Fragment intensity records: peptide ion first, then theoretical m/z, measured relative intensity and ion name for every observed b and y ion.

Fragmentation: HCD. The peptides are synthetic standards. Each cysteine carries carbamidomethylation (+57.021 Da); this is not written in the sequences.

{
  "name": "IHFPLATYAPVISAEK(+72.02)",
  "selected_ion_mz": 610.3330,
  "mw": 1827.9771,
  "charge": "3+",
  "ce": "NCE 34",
  "Mz": [110.071, 251.150, 348.177, 390.724, 398.219, 408.229, 419.214, 443.748, 495.271, 506.246, 608.355, 611.322, 619.330, 679.393, 718.398, 780.440, 815.451, 886.488, 943.504, 1014.541, 1049.551, 1150.599],
  "abundance": [0.043, 0.212, 0.106, 0.022, 0.479, 0.348, 0.118, 0.025, 0.013, 0.343, 0.108, 0.110, 0.454, 0.180, 0.223, 0.273, 1.000, 0.254, 0.104, 0.065, 0.054, 0.016],
  "annotation": ["y1²⁺", "b2", "y2", "b7²⁺", "b3", "y7²⁺", "y3", "y8²⁺", "b4", "y4", "b5", "y11²⁺", "y5", "b6", "y6", "b7", "y7", "y8", "b8", "b9", "y9", "y10"]
}

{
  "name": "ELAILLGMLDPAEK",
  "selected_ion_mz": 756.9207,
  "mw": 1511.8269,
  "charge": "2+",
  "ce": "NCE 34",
  "Mz": [147.113, 243.134, 276.155, 314.171, 347.193, 427.255, 444.245, 540.339, 559.272, 600.339, 672.356, 710.445, 803.397, 841.485, 860.418, 973.502, 1086.586, 1199.670, 1270.708],
  "abundance": [0.042, 0.286, 0.064, 0.413, 0.043, 0.213, 1.000, 0.085, 0.104, 0.016, 0.070, 0.007, 0.074, 0.010, 0.380, 0.227, 0.211, 0.048, 0.030],
  "annotation": ["y1", "b2", "y2", "b3", "y3", "b4", "y4", "b5", "y5", "y11²⁺", "y6", "b7", "y7", "b8", "y8", "y9", "y10", "y11", "y12"]
}

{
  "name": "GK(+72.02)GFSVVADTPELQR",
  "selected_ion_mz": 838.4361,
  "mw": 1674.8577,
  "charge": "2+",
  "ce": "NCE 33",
  "Mz": [175.119, 258.145, 303.178, 315.166, 416.262, 462.235, 467.237, 545.304, 549.267, 642.357, 648.335, 743.405, 747.404, 858.432, 929.469, 1028.537, 1127.605, 1214.638, 1361.706, 1418.727],
  "abundance": [0.111, 0.317, 0.054, 0.461, 0.106, 0.055, 0.027, 0.018, 0.030, 0.314, 0.052, 0.776, 0.016, 0.343, 0.777, 1.000, 0.310, 0.575, 0.130, 0.383],
  "annotation": ["y1", "b2", "y2", "b3", "y3", "b4", "b9²⁺", "y4", "b5", "y5", "b6", "y6", "b7", "y7", "y8", "y9", "y10", "y11", "y12", "y13"]
}